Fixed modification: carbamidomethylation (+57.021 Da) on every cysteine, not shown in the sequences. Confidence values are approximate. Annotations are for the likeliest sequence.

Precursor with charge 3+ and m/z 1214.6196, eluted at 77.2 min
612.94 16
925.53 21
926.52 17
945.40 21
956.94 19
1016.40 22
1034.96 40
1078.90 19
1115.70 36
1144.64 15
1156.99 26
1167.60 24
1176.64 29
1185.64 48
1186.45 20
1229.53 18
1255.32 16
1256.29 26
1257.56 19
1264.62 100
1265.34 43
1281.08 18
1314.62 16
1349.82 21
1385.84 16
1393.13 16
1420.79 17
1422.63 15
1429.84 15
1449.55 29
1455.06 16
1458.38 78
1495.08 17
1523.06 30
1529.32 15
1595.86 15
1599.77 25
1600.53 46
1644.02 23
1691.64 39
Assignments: y10 = 1144.64 | y11 +L = 1257.56 | y12 +Q = 1385.84 | y17 2+ = 956.94 | y20 2+ +PFR = 1156.99 | y21 2+ +G = 1185.64 | y23 2+ +AS = 1264.62 | y33 3+ = 1167.60 | b9 = 945.40 | b10 +A = 1016.40 | b11 +V = 1115.70 | b27 2+ = 1422.63 | b30 2+ +ELL = 1599.77 | b20 2+ or y18 2+ = 1034.96
Suggested sequence: [Formyl]-LAASDLEGCAVASGPFRPIQTSQLTDEELLSLPK - speculative, 35%

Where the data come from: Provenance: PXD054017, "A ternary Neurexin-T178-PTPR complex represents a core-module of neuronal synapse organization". Species in the dataset: Mus musculus and Rattus norvegicus. Protease: trypsin. Fragments were measured at unit resolution, so match them within 0.5 m/z.